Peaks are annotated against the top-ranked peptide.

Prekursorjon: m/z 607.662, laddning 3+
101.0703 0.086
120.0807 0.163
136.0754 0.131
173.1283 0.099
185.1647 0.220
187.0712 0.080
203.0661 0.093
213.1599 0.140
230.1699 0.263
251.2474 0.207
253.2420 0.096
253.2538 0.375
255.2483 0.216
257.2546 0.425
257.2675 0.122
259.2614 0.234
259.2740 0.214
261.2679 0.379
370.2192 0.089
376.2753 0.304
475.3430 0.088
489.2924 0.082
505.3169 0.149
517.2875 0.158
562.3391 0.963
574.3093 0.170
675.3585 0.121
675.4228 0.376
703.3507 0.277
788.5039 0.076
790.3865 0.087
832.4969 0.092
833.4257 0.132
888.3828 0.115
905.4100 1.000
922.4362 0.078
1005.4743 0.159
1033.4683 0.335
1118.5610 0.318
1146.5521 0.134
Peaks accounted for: 376.28 -> y1+; 505.32 -> y2+; 562.34 -> y3+; 675.42 -> y4+; 788.50 -> y5+; 370.22 -> b3+; 517.29 -> b4+; 574.31 -> b5+; 703.35 -> b6+; 790.39 -> b7+; 905.41 -> b8+; 1033.47 -> b9+; 1146.55 -> b10+; 888.38 -> b8-NH3+; 489.29 -> a4+; 675.36 -> a6+; 1005.47 -> a9+; 1118.56 -> a10+; 187.07 -> int(GE); 203.07 -> int(SD); 101.07 -> imm Q; 120.08 -> imm F; 230.17 -> tag ion
ID: RNVFGESDQLIGEK[TMT6plex] 99%
PTMs: a TMT 6/10/11-plex tag on K14
Chemical formula: C76[13C]4H130N21[15N]O26
Calculated mass: 1819.9631 Da
Share of listed intensity explained: 63%
Backbone bonds with an ion: 11 of 13
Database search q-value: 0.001
Neutral mass: 1819.964 Da

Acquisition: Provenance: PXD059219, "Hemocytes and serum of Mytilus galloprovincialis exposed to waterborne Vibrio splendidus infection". The sample derives from Mytilus galloprovincialis. Experimental condition: run type: fraction series; material: hemocytes; tmt mix: 5 control and 5 Vibrio splendidus infected pools; fraction: high pH fraction 3. Digest: trypsin. The peptides were measured on LTQ Orbitrap Elite.